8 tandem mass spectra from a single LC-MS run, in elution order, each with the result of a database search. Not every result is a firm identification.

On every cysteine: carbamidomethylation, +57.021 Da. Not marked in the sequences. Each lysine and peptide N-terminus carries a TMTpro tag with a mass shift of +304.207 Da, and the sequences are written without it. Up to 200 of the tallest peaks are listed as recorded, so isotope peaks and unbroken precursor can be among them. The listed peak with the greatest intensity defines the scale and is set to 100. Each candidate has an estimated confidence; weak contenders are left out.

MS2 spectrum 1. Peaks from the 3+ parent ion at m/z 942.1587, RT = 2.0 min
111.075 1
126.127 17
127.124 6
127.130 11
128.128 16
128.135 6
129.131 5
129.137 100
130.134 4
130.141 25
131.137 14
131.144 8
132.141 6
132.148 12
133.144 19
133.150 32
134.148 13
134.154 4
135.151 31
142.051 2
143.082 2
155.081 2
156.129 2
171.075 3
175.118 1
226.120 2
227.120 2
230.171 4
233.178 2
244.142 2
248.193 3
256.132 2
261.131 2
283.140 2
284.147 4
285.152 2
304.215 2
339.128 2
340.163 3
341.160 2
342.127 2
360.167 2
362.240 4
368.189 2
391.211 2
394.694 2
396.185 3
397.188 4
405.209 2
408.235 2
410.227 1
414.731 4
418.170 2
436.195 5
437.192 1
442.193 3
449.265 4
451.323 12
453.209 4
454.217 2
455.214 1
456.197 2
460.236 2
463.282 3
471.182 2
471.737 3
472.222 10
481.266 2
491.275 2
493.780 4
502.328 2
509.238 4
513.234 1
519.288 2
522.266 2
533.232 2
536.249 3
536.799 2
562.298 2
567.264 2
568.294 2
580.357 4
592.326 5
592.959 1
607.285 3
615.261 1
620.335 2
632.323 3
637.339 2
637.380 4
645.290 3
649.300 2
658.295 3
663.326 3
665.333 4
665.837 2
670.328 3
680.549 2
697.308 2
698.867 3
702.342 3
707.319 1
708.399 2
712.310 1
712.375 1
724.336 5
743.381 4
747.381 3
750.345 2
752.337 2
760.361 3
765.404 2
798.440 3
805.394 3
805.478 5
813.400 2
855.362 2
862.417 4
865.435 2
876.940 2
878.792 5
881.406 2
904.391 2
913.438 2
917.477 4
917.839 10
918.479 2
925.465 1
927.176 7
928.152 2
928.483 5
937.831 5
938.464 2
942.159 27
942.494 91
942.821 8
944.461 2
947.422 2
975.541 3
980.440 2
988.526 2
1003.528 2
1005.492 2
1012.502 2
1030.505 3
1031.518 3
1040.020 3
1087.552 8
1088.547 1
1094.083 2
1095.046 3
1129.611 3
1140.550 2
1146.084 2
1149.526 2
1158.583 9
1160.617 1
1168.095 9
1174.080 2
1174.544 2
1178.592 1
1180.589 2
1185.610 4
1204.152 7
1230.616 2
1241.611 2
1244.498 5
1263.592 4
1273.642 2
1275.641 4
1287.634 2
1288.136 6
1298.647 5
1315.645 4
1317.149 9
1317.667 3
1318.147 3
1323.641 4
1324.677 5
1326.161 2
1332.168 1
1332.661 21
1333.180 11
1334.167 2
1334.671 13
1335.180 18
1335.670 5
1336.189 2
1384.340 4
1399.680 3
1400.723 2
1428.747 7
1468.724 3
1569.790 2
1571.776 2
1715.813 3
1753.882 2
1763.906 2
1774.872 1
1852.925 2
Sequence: GETGPAGRP(ox)GEVGPP(ox)GPP(ox)GPAGEK (fair)
What each peak is: tag reporter at 129.137; tag reporter at 133.150; tag reporter at 135.151; parent^3 at 942.159; tag reporter at 130.141; tag reporter at 133.144; tag reporter at 126.127; tag reporter at 128.128; tag reporter at 131.137; tag reporter at 134.148; y1 at 451.323; tag reporter at 132.148; tag reporter at 127.130; y22-H2O^2 at 1158.583; tag reporter at 131.144; b12 at 1428.747; tag reporter at 128.135; tag reporter at 132.141; tag reporter at 127.124; b3 at 592.326; tag reporter at 129.131; y5 at 805.478; b1 at 362.240; tag reporter at 130.134; b11^2 at 665.333; y2 at 580.357; y3 at 637.380; b13^2 at 743.381; tag reporter at 134.154; a2 at 463.282; y19-NH3^2 at 1031.518; y7 at 975.541; y12^2 at 698.867; y9 at 1129.611; y19^2 at 1040.020; b13-NH3 at 1468.724; y8^2 at 536.799; b11^2+i at 665.837; b16^2 at 876.940; b2 at 491.275; b23-H2O^2 at 1178.592; b17^2 at 925.465

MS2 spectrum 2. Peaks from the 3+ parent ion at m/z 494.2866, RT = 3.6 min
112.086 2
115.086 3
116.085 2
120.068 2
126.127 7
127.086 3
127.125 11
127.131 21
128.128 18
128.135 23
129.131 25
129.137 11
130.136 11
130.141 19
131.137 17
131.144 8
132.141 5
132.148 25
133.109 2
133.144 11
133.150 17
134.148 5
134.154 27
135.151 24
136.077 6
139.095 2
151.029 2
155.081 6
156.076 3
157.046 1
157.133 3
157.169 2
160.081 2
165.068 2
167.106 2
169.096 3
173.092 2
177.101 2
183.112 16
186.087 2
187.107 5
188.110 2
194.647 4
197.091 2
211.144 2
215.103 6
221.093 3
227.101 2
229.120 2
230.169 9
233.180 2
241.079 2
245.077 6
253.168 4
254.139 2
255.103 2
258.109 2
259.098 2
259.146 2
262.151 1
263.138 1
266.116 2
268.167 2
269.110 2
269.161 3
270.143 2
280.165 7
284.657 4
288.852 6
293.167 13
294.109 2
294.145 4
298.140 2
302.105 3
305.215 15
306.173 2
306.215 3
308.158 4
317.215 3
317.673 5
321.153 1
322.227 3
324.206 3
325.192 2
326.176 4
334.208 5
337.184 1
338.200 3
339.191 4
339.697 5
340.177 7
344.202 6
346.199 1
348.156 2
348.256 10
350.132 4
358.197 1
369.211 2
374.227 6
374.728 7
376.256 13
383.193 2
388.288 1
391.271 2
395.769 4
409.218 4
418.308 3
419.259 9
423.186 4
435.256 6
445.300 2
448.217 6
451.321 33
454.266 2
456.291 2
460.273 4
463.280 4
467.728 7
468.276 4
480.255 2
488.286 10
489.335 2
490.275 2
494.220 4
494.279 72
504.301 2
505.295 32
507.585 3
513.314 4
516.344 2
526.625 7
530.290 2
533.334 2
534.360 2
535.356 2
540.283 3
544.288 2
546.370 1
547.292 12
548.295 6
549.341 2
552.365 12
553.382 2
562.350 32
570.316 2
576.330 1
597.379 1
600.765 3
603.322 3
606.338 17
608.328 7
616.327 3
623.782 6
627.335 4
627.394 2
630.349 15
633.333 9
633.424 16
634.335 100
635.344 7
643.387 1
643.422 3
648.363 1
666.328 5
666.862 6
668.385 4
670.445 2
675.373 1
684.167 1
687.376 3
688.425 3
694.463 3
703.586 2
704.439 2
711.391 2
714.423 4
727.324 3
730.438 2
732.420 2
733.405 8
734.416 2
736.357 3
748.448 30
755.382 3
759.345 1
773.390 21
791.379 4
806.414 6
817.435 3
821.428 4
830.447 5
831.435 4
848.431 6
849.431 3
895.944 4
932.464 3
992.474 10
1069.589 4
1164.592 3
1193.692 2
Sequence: AEEVDVT(-h2o)K (tentative)
What each peak is: b3 at 634.335; y1 at 451.321; b2 at 505.295; y4 at 748.448; tag reporter at 134.154; tag reporter at 129.131; tag reporter at 132.148; tag reporter at 135.151; tag reporter at 128.135; tag reporter at 127.131; tag reporter at 130.141; tag reporter at 128.128; a3 at 606.338; tag reporter at 133.150; tag reporter at 131.137; y3 at 633.424; cleaved tag at 305.215; b1 at 376.256; tag reporter at 133.144; tag reporter at 127.125; tag reporter at 129.137; tag reporter at 130.136; a1 at 348.256; parent-H2O^3 at 488.286; tag reporter at 131.144; b4 at 733.405; tag reporter at 126.127; y4^2 at 374.728; b3+i at 635.344; b5 at 848.431; tag reporter at 134.148; tag reporter at 132.141; cleaved tag+i at 306.215; b3-H2O at 616.327; y3^2 at 317.215; b5+i at 849.431; y2-H2O at 516.344; y4-H2O at 730.438; y2 at 534.360; int. DVT(-h2o) at 298.140

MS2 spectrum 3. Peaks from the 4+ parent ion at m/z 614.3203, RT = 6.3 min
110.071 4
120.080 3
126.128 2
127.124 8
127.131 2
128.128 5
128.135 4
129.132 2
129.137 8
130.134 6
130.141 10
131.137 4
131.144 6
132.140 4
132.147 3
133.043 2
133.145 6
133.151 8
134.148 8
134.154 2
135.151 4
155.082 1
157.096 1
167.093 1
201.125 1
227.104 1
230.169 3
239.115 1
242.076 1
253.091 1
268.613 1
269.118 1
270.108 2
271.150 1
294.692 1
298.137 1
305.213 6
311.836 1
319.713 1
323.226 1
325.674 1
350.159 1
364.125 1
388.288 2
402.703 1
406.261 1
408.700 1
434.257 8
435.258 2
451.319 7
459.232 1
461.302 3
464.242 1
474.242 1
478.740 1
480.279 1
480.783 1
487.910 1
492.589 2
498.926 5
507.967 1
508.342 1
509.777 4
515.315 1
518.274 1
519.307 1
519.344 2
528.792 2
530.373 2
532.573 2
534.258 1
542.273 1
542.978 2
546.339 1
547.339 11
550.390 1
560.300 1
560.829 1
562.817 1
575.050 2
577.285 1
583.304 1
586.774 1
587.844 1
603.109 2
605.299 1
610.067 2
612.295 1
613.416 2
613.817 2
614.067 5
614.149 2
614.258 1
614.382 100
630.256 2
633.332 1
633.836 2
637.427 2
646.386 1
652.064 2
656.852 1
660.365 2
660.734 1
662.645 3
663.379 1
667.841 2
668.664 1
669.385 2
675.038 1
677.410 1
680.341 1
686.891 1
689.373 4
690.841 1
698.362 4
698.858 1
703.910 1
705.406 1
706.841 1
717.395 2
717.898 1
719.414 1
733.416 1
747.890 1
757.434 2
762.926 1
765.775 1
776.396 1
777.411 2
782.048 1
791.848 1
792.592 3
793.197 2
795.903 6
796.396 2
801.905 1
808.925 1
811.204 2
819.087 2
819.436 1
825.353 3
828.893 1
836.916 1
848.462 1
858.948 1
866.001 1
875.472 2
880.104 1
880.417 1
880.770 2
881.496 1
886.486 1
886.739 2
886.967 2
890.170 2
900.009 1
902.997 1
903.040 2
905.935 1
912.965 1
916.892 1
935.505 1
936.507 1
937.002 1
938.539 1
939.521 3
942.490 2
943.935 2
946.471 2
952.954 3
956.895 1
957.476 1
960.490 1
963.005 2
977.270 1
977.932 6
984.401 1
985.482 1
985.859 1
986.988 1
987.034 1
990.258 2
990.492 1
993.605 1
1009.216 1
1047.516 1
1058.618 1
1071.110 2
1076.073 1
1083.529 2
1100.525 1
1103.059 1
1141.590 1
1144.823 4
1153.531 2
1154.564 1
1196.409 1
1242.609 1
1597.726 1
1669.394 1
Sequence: ELPGDSGVEFTHDESVK (firm)
Molecular formula: C95[13C]14H170N22[15N]4O37; Order not shown by the fragments: G4-S6, D13-E14
What each peak is: b2 at 547.339; tag reporter at 130.141; tag reporter at 127.124; tag reporter at 129.137; tag reporter at 133.151; tag reporter at 134.148; b1 at 434.257; y1 at 451.319; tag reporter at 131.144; cleaved tag at 305.213; tag reporter at 130.134; tag reporter at 133.145; y10^3 at 498.926; tag reporter at 128.128; imm(H) at 110.071; tag reporter at 132.140; tag reporter at 128.135; y6^2 at 509.777; tag reporter at 135.151; y9^2 at 698.362; tag reporter at 131.137; tag reporter at 132.147; imm(F) at 120.080; b15^2 at 952.954; tag reporter at 129.132; parent-NH3^4 at 610.067; tag reporter at 127.131; b15-H2O^2 at 943.935; int. PGD at 270.108; a2 at 519.344; y8^2 at 633.836; tag reporter at 126.128; y3 at 637.427; tag reporter at 134.154; b7-H2O at 942.490; b1+i at 435.258; y14^2 at 905.935; y2 at 550.390; y11^2 at 776.396; y5 at 881.496; y7^2 at 560.300; y10^2 at 747.890; b7 at 960.490; a1 at 406.261; y9^2+i at 698.858

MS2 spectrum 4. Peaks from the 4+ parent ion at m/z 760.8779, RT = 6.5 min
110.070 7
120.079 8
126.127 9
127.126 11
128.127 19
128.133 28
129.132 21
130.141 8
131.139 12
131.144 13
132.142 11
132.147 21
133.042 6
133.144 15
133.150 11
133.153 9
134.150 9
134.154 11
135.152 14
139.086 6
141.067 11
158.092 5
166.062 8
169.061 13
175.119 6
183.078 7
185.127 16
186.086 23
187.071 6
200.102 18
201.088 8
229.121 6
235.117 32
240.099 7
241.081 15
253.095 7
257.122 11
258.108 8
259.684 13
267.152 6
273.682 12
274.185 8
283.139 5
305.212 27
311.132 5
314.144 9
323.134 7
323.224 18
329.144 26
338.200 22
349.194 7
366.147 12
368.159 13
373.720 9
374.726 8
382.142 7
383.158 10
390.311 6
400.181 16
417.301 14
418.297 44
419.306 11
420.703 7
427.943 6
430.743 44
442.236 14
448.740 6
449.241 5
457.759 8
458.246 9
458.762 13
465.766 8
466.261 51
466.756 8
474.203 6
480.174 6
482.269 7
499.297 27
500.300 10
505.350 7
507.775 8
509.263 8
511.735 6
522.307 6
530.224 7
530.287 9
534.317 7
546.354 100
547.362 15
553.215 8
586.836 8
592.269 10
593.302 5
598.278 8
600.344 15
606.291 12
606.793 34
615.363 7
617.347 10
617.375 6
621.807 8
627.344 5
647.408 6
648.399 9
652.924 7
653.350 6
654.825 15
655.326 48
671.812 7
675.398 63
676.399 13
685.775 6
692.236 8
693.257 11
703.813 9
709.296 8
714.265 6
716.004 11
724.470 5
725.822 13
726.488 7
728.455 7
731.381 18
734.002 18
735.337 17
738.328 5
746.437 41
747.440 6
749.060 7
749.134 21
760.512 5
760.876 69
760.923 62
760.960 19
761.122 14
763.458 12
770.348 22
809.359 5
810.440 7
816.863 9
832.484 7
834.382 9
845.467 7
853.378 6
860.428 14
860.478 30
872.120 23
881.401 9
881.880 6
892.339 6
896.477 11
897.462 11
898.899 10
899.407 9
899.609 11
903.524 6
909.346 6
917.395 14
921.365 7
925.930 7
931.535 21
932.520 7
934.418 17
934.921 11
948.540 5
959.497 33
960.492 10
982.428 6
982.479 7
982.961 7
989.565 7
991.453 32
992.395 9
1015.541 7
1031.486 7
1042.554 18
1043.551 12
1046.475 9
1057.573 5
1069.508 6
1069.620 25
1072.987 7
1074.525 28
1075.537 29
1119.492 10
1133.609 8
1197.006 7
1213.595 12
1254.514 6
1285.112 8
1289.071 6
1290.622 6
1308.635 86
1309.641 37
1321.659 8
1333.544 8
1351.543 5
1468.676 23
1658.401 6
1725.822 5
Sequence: LQEANAQLAEQACPHDVEMTPVQR with an M+1 precursor (firm)
Molecular formula: C121[13C]7H208N36[15N]2O43S2; Order not shown by the fragments: A6-L8, P21-Q23
What each peak is: b2 at 546.354; y11 at 1308.635; b3 at 675.398; y11^2+i at 655.326; b1 at 418.297; b4 at 746.437; y11+i at 1309.641; y10^2+i at 606.793; y8 at 959.497; b5 at 860.478; y9+i at 1075.537; y9 at 1074.525; tag reporter at 128.133; y4 at 499.297; cleaved tag at 305.212; int. QEA at 329.144; y12 at 1468.676; y13^2 at 770.348; tag reporter at 129.132; tag reporter at 132.147; tag reporter at 128.127; y6 at 731.381; b7-NH3 at 1042.554; y16^2 at 934.418; int. AEQA at 400.181; b2+i at 547.362; tag reporter at 133.144; y5 at 600.344; y11^2 at 654.825; tag reporter at 135.152; y7 at 860.428; tag reporter at 131.144; b3+i at 676.399; y12-H2O^2 at 725.822; y10^2 at 606.291; tag reporter at 131.139; b7-NH3+i at 1043.551; tag reporter at 132.142; y16^2+i at 934.921; int. ANA at 257.122; tag reporter at 127.126; tag reporter at 134.154; tag reporter at 133.150; y8+i at 960.492; y15^2 at 898.899; y4+i at 500.300; int. NAQ at 314.144; tag reporter at 133.153; tag reporter at 134.150; tag reporter at 126.127; y15^2+i at 899.407; y14^2 at 834.382; y18-NH3^2 at 1046.475; tag reporter at 130.141; int. PHDVEM at 709.296; a5 at 832.484; y4-NH3 at 482.269; imm(H) at 110.070; b4+i at 747.440; y1 at 175.119; y11-H2O at 1290.622; a3 at 647.408; imm(C(cam)) at 133.042; y1-NH3 at 158.092; int. QEA-H2O at 311.132

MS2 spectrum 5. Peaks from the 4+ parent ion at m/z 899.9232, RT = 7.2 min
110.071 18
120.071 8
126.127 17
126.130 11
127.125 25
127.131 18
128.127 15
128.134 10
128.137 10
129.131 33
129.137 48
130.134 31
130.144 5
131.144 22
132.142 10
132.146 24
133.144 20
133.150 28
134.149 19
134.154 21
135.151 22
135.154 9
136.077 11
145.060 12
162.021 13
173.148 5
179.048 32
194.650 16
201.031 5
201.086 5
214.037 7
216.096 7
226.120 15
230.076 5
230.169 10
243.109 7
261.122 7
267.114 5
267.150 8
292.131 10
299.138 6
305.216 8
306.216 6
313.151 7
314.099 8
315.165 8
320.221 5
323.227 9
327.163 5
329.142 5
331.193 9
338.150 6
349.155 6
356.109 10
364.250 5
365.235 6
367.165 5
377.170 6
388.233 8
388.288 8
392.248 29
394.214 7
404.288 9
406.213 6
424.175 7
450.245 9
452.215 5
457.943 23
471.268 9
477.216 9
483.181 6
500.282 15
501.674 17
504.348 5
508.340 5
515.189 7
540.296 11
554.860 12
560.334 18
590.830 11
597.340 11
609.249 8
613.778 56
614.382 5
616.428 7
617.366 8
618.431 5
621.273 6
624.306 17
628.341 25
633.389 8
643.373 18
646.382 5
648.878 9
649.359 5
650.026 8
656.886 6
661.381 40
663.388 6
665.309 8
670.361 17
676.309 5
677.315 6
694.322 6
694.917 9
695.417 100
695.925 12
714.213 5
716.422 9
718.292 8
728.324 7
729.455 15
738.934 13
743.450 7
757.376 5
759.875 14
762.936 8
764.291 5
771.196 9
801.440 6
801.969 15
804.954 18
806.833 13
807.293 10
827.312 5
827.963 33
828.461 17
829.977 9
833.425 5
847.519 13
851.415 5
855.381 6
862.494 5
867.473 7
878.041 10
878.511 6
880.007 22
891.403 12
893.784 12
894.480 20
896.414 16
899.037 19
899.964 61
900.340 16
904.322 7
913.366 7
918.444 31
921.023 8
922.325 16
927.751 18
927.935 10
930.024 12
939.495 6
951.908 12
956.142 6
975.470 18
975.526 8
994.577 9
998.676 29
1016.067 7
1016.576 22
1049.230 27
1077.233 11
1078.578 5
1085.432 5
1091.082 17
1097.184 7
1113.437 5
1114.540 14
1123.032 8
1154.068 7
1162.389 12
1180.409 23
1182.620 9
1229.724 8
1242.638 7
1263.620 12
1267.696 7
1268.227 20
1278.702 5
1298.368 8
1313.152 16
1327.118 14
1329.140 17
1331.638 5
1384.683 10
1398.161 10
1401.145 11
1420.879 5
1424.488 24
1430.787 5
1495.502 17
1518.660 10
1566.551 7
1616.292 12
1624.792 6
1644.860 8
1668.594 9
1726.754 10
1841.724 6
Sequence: SPATPQAKPDGVTATAADEEEDEYSGGLC, carrying a sodium ion in place of a proton (+21.982 Da) at an undetermined site (tentative)
What each peak is: b8^2 at 695.417; tag reporter at 129.137; b4 at 661.381; tag reporter at 129.131; y1 at 179.048; tag reporter at 130.134; b1 at 392.248; tag reporter at 133.150; tag reporter at 127.125; tag reporter at 132.146; y12 at 1424.488; y10 at 1180.409; tag reporter at 135.151; tag reporter at 131.144; tag reporter at 134.154; tag reporter at 133.144; tag reporter at 134.149; b4-H2O at 643.373; tag reporter at 127.131; b3 at 560.334; tag reporter at 126.127; y13 at 1495.502; y8 at 922.325; int. PQAK at 729.455; tag reporter at 128.127; b13^2 at 930.024; b8^2+i at 695.925; y10-H2O at 1162.389; imm(Y) at 136.077; tag reporter at 126.130; tag reporter at 128.134; y2 at 292.131; tag reporter at 128.137; tag reporter at 132.142; y7 at 807.293; tag reporter at 135.154; int. AKPD at 716.422; b11^2 at 829.977; b13-H2O^2 at 921.023; a4 at 633.389; int. ATAA at 315.165; b15^2 at 1016.067; y14 at 1566.551; y3 at 349.155; tag reporter at 130.144; int. TPQ at 327.163; a1 at 364.250

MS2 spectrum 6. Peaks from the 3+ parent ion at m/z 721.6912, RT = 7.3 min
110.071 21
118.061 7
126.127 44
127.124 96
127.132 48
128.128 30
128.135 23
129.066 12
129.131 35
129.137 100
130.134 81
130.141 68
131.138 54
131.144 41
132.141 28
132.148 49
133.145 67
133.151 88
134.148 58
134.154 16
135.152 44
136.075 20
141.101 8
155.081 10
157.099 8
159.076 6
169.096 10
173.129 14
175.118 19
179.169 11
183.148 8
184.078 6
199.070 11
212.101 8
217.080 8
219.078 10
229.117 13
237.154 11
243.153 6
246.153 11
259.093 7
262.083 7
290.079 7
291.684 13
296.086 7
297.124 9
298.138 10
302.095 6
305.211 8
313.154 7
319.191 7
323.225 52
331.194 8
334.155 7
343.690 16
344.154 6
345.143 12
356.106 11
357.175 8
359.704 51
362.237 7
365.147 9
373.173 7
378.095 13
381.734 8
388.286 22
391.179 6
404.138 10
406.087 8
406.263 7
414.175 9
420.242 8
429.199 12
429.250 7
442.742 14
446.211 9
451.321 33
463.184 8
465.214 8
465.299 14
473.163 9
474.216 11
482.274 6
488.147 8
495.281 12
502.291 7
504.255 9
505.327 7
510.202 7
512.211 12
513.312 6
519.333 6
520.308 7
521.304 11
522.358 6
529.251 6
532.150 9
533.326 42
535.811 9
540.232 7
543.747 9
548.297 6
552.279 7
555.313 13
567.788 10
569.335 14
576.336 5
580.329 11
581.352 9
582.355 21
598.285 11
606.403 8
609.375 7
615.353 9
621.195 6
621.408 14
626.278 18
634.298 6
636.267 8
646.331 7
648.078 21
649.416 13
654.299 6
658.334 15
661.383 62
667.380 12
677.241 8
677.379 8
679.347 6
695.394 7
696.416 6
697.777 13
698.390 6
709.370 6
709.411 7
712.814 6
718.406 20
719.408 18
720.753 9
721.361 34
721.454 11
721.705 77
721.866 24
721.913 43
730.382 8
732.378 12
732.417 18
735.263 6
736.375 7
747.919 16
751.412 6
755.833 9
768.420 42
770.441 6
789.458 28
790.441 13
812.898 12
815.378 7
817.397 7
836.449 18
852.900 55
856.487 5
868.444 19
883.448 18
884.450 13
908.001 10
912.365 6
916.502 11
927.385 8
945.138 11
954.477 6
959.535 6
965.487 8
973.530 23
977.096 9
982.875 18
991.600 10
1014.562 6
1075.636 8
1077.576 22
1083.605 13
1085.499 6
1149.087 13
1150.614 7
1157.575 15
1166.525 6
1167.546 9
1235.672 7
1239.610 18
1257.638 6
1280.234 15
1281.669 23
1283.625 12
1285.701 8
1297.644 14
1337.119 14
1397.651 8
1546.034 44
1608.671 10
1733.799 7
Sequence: DLQGAM(ox)DDLDADMK with an M+1 precursor (firm)
Molecular formula: C77[13C]14H150N18[15N]4O33S2; Order not shown by the fragments: A5-D8, A11-D12
What each peak is: tag reporter at 129.137; tag reporter at 127.124; tag reporter at 133.151; tag reporter at 130.134; tag reporter at 130.141; tag reporter at 133.145; b3 at 661.383; tag reporter at 134.148; tag reporter at 131.138; tag reporter at 132.148; tag reporter at 127.132; tag reporter at 126.127; tag reporter at 135.152; y4 at 768.420; b2 at 533.326; tag reporter at 131.144; tag reporter at 129.131; parent^3 at 721.361; y1 at 451.321; tag reporter at 128.128; tag reporter at 132.141; tag reporter at 128.135; y2 at 582.355; b4 at 718.406; b4+i at 719.408; y5 at 883.448; tag reporter at 134.154; y5+i at 884.450; y2^2 at 291.684; b1 at 420.242; a2 at 505.327; y12^2 at 815.378; b8 at 1166.525

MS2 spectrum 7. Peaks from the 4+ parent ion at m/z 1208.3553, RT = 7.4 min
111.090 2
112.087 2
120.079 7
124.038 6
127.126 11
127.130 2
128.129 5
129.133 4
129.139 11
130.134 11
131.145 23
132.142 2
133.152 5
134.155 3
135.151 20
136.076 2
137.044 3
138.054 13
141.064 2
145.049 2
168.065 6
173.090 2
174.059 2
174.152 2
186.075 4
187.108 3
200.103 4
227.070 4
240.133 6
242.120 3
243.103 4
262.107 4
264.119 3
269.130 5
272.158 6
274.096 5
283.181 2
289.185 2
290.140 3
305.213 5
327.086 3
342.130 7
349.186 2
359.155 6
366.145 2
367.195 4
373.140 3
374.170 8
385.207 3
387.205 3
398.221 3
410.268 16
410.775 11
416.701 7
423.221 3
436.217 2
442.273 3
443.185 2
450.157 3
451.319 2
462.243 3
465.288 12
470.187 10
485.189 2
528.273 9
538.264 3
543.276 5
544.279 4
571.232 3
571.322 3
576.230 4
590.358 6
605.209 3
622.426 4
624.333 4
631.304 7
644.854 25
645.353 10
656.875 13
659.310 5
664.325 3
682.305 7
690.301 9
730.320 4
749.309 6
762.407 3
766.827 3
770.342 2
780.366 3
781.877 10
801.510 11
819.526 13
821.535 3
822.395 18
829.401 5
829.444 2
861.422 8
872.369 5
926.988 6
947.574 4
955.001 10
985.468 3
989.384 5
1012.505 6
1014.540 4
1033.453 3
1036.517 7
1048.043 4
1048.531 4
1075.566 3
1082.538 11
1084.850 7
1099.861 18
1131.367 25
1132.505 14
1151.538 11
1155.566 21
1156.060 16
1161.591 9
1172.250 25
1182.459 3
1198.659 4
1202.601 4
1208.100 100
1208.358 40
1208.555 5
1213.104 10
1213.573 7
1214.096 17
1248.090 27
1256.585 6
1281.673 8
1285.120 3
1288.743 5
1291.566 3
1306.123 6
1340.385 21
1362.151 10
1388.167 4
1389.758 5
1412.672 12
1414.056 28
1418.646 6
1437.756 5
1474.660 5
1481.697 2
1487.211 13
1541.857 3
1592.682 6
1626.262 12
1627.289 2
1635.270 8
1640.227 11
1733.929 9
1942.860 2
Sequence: HEEVSQFKEEGDASEDSPLSSASSQAVTPDEQPTLGK with an M+1 precursor (good)
Molecular formula: C187[13C]21H329N47[15N]6O77; Order not shown by the fragments: E3-F7, K8-G11, S14-D16, S17-L19, S20-V27, P29-E31, P33-G36
What each peak is: parent^4 at 1208.100; parent^4+i at 1208.358; b17-H2O^2 at 1248.090; y9^2 at 644.854; tag reporter at 131.145; tag reporter at 135.151; y5^2 at 410.268; y5 at 819.526; y6-H2O^2 at 465.288; y5-H2O at 801.510; b14-H2O^2 at 1082.538; tag reporter at 129.139; tag reporter at 127.126; tag reporter at 130.134; y9^2+i at 645.353; int. PDEQ at 470.187; b11^2 at 955.001; b19^2 at 1362.151; b7 at 1161.591; int. ASSQ at 374.170; imm(F) at 120.079; int. PDE at 342.130; b16^2 at 1213.573; int. AVT at 272.158; b12^2 at 1012.505; int. PLSSAS at 543.276; tag reporter at 128.129; tag reporter at 133.152; cleaved tag at 305.213; y10 at 1389.758; tag reporter at 129.133; y6 at 947.574; b13^2 at 1048.043; int. PLSSAS+i at 544.279; int. SPLS at 385.207; y12-H2O at 1541.857; b1 at 442.273; tag reporter at 134.155; b2 at 571.322; y1 at 451.319; b25-NH3^2 at 1627.289; tag reporter at 127.130; tag reporter at 132.142

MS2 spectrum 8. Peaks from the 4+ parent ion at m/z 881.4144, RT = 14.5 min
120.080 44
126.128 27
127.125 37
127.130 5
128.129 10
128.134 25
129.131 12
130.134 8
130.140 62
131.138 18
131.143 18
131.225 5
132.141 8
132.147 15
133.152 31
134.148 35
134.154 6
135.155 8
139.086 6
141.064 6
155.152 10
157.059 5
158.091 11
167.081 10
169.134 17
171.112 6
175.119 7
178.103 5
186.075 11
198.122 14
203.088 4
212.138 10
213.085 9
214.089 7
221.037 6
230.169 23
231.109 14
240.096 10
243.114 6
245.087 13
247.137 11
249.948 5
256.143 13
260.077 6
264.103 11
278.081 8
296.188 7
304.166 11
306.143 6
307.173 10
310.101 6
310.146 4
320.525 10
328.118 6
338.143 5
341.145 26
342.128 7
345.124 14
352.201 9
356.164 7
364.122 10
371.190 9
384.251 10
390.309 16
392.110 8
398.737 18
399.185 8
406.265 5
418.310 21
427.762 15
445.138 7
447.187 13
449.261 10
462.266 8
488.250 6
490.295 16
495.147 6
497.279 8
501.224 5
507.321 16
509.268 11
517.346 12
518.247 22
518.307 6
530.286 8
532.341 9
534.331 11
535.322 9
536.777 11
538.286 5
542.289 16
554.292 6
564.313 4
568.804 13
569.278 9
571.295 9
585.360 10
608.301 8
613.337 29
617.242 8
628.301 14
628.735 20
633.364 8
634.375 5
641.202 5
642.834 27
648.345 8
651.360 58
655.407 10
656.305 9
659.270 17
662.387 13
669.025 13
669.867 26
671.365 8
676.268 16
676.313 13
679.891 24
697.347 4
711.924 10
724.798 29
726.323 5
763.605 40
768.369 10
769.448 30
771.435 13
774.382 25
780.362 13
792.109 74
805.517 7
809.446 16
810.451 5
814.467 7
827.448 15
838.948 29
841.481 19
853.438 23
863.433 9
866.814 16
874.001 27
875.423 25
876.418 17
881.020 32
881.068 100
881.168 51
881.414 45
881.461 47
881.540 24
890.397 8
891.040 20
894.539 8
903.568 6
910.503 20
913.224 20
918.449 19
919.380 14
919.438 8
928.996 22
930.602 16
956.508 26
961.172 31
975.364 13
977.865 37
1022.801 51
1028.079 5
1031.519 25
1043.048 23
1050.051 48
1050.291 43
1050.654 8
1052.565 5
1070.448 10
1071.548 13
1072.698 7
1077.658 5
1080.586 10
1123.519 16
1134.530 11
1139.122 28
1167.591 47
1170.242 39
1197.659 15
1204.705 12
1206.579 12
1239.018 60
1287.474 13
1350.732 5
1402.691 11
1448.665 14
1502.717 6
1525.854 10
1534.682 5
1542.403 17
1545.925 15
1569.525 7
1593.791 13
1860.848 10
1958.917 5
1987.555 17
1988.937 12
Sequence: TQQFFDEM(ox)ADPDLLEESSSLLEPSEMGR with an M+1 precursor (tentative); or TQQFFDEMADP(ox)DLLEESSSLLEPSEMGR with an M+1 precursor (speculative)
Positional isomers that this scan does not fully resolve.
What each peak is under the best match: tag reporter at 130.140; parent^4 at 881.168; parent^4+i at 881.414; imm(F) at 120.080; tag reporter at 127.125; tag reporter at 134.148; tag reporter at 133.152; tag reporter at 126.128; b5 at 956.508; y9 at 1031.519; tag reporter at 128.134; y8 at 918.449; tag reporter at 131.138; tag reporter at 131.143; y6-NH3 at 659.270; b4 at 809.446; tag reporter at 132.147; b6 at 1071.548; b3 at 662.387; y6 at 676.313; tag reporter at 129.131; y18 at 1988.937; y1-NH3 at 158.091; b2 at 534.331; tag reporter at 128.129; tag reporter at 132.141; tag reporter at 135.155; tag reporter at 130.134; y1 at 175.119; tag reporter at 134.154; tag reporter at 127.130; b4+i at 810.451; b1 at 406.265

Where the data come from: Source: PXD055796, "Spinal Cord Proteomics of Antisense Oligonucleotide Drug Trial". Species: Homo sapiens. Sample details: run type: fraction series; material: spinal cord tissue; extract: high-pH reversed-phase peptide fraction; fraction: 49. The enzyme used for digestion was trypsin. Recorded with HCD fragmentation (instrument: Orbitrap Astral).